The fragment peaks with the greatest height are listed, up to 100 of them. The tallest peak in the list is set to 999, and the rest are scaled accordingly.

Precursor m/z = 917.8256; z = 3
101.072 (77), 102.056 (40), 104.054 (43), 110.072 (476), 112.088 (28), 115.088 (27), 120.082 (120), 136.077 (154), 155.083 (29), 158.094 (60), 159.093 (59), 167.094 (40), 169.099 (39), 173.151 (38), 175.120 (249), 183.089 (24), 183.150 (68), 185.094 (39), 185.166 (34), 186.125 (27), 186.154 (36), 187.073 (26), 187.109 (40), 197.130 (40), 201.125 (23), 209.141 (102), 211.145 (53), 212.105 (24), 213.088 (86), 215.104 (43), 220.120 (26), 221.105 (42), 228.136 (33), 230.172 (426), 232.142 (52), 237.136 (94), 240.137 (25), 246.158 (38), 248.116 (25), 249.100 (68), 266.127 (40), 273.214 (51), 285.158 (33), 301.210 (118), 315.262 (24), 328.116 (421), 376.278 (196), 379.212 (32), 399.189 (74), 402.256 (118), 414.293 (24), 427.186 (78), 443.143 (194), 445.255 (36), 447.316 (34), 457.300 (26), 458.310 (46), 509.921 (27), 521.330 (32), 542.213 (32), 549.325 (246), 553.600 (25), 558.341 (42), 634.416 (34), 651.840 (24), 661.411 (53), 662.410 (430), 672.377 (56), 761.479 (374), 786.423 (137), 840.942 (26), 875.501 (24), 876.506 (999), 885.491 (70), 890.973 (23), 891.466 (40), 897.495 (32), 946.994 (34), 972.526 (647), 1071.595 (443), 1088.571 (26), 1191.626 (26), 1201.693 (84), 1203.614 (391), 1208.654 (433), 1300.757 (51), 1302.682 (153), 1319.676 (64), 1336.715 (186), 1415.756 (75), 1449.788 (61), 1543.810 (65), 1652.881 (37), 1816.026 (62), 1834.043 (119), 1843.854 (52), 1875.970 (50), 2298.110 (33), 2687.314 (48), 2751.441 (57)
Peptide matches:
1) (tmt)-ATFIVDPDN(deam)VIQHVSVNNLNVGR: almost certain, 99%
Modified residues: a TMT 6/10/11-plex tag on the N-terminus and deamidation on N9 | Molecular formula: C118[13C]4H196N33[15N]O38 | Precursor mass error: -0.2 ppm | Share of listed intensity explained: 78% | Protein: Alkyl hydroperoxide reductase C (H16_A1460, Q0KBM6) | Protein positions: 131-153 | Taxon: Cupriavidus necator | Observed mass: 2750.455 Da
Peak annotations:
immonium Q 101.07
immonium H 110.07
immonium R-NH3 112.09
immonium F 120.08
y1-NH3+ 158.09
internal VS-H2O 169.10
y1+ 175.12
internal DP-CO 185.09
internal VS 187.11
internal HV-CO 209.14
internal DP 213.09
internal VD 215.10
internal NL 228.14
whole tag 230.17
y2+ 232.14
internal HV 237.14
internal QH 266.13
a1+ 273.21
b1+ 301.21
internal DPD 328.12
internal IQH 379.21
b2+ 402.26
internal VDPD 427.19
internal DPDN(deam) 443.14
y4+ 445.26
a3+ 521.33
b3+ 549.33
y5+ 558.34
a4+ 634.42
b4+ 662.41
y6+ 672.38
b5+ 761.48
y7+ 786.42
b13++ 840.94
b6+ 876.51
y8+ 885.49
y9+ 972.53
y10+ 1071.60
y11-NH3+ 1191.63
b9+ 1203.61
y11+ 1208.65
b10+ 1302.68
y12-NH3+ 1319.68
y12+ 1336.72
b11+ 1415.76
y13+ 1449.79
b12+ 1543.81
y17+ 1875.97

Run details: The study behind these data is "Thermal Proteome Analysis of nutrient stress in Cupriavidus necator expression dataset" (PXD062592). In terms of species, the sample is from Cupriavidus necator H16. Digestion protease: trypsin. These spectra were measured on Q Exactive. Fragments with a clear isotope pattern were recalculated as singly charged ions.